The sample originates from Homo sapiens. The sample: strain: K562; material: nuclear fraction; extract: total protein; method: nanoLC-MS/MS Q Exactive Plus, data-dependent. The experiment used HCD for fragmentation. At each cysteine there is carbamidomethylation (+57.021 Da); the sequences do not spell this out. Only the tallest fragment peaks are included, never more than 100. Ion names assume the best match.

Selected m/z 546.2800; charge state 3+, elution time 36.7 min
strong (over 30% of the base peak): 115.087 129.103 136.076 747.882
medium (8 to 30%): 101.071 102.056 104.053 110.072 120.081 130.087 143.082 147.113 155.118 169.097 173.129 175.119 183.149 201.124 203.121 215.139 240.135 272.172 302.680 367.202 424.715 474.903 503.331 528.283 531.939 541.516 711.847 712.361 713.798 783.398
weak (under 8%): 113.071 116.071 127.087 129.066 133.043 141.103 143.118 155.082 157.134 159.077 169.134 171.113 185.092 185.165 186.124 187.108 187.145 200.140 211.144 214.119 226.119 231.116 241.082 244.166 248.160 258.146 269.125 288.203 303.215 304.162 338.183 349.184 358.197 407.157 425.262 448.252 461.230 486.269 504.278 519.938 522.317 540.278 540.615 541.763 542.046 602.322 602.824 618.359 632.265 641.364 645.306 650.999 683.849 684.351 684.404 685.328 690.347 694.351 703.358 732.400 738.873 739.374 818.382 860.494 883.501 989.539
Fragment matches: 147.113 [y1 +K], 503.331 [y4 +SRI], 618.359 [y5 +N[Deamidated]], 732.400 [y6 +N], 860.494 [y7 +K], 989.539 [y8 +E], 602.322 [y10^2 +DV], 683.849 [y11^2 +Y], 712.361 [y12^2 +G], 747.882 [y13^2 +A], 783.398 [y14^2 +A], 143.082 [b2 +AA], 214.119 [b3 +A], 129.103 [y1-H2O], 130.087 [y1-NH3], 200.140 [y3-NH3^2], 486.269 [y8-H2O^2], 703.358 [y12-H2O^2], 738.873 [y13-H2O^2], 739.374 [y13-NH3^2], 115.087 [a2], 186.124 [a3], 540.278 [precursor-H2O^3], 407.157 [int. AGYD], 102.056 [Imm-E], 136.076 [Imm-Y], 540.615 [precursor-H2O^3 13C], 684.351 [y11^2 13C]
Candidate: AAAGYDVEKNN[Deamidated]SRIK [very likely, 90%]; else AAAGYDVEKN[Deamidated]NSRIK [long shot, 5%]
Positional isomers that this scan does not fully resolve.
Molecular formula: C69H113N21O25
Calculated monoisotopic mass: 1635.8216 Da
Error: -2.1 ppm
Explained intensity: 48%
Cleavages seen: 11 of 14
Precursor neutral mass: 1635.818 Da
Residues the ladder does not order: D6-V7, S12-I14